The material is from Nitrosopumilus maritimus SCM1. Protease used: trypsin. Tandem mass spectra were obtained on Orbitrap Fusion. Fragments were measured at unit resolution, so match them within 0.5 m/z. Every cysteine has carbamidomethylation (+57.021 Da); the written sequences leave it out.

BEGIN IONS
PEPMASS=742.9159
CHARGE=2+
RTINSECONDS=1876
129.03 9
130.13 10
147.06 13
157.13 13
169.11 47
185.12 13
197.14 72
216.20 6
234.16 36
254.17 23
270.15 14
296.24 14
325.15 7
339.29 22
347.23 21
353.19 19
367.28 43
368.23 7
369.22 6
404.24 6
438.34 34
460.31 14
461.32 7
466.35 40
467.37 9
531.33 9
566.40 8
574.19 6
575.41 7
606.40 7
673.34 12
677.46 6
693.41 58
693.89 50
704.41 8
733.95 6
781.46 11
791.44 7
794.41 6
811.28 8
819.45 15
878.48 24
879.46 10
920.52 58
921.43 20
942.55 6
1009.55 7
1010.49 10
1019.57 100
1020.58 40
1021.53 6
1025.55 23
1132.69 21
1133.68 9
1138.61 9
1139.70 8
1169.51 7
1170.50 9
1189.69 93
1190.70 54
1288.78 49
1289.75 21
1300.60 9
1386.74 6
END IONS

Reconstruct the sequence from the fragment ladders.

The precursor, m/z 742.9159 with charge state 2+, has neutral mass 1483.817 Da.

In the y series, reading runs from the C-terminus and begins at water plus a proton (19.018):
y1 147.06: +128.04 = K/Q
y2 234.16: +87.10 = S
y3 347.23: +113.07 = L/I
y4 460.31: +113.08 = L/I
y5 575.41: +115.10 = D
y6 704.41: +129.00 = E
y7 819.45: +115.04 = D
y8 920.52: +101.07 = T
y9 1019.57: +99.05 = V
y10 1132.69: +113.12 = L/I
y11 1189.69: +57.00 = G
y12 1288.78: +99.09 = V
The last y ion falls 196.04 short of MH+, which corresponds to possibly P + V

b ions read from the N-terminal end; the starting point is a proton (1.007):
b2 197.14: +196.13 = possibly P + V
b3 296.24: +99.10 = V
b4 353.19: +56.95 = G
b5 466.35: +113.16 = L/I
b 781.46: +315.11 = possibly E + W
b 1025.55: +244.09 = possibly D + E, or F + P, or L/I + M, or M(+15.99) + P
b 1138.61: +113.06 = L/I
Last b ion to whole peptide (MH+, less water): 328.20 = an open gap

Together the steps give [196.13]VGLVTDEDLLS(K/Q), with each open stretch written as its mass. Each L may be isoleucine.

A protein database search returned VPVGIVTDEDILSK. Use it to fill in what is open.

VP weighs 196.121, for the gap of 196.13.
The whole peptide comes to 1483.813 Da, against 1483.817 measured.

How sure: 99%
What each peak is: y(9) (1019.57) | y(11) (1189.69) | b(2) (197.14) | y(8) (920.52) | y(13)^2 (693.41) | y(11) M+1 (1190.70) | y(12) (1288.78) | a(2) (169.11) | b(5) (466.35) | y(9) M+1 (1020.58) | y(2) (234.16) | a(5) (438.34) | b(10) (1025.55) | y(12) M+1 (1289.75) | y(10) (1132.69) | y(3) (347.23) | y(8) M+1 (921.43) | b(4) (353.19) | y(7) (819.45) | y(4) (460.31) | b(3) (296.24) | y(1) (147.06) | b(8) (781.46) | y(1)-NH3 (130.13) | b(11) (1138.61) | b(5) M+1 (467.37) | y(10) M+1 (1133.68) | b(11) M+1 (1139.70) | y(6) (704.41) | a(4) (325.15) | y(5) (575.41) | y(2)-H2O (216.20) | precursor-H2O^2 (733.95)